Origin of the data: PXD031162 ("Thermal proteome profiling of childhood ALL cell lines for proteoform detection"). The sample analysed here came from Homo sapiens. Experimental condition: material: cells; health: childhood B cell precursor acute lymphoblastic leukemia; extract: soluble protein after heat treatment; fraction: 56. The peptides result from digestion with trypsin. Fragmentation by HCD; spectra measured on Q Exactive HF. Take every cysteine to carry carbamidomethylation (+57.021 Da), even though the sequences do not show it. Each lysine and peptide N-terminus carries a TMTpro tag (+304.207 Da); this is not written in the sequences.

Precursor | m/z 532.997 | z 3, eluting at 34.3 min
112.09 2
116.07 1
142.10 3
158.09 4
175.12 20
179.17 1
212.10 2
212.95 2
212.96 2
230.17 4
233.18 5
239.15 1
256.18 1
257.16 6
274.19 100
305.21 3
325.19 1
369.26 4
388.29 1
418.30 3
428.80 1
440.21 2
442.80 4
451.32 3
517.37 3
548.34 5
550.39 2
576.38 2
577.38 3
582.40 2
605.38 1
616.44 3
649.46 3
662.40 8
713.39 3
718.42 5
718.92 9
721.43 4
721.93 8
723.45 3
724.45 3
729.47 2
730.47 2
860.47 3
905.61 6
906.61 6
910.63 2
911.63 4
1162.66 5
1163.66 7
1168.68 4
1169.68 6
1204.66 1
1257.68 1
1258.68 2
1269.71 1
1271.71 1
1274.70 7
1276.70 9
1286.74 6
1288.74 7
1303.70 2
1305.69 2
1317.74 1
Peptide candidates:
1. KFPNIDVR (prob. 98%)
Modifications: only the fixed ones
Elemental formula: C61[13C]14H123N15[15N]4O18
Explained intensity: 50%
From protein: Nck-associated protein 1-like (NCKAP1L, P55160)
Position in protein: 61-68
Taxon: Homo sapiens
Residues the ladder does not order: P3-N4, I5-D6
Peak annotations: [(274.19, "y2"), (175.12, "y1"), (662.40, "b6++"), (257.16, "y2-NH3"), (548.34, "b4++"), (442.80, "b2++"), (369.26, "b1++"), (158.09, "y1-NH3"), (713.39, "y6"), (305.21, "intact tag"), (860.47, "y7"), (440.21, "int. PNID"), (112.09, "immonium R-NH3"), (212.10, "int. PN"), (256.18, "y2-H2O"), (325.19, "int. PNI")]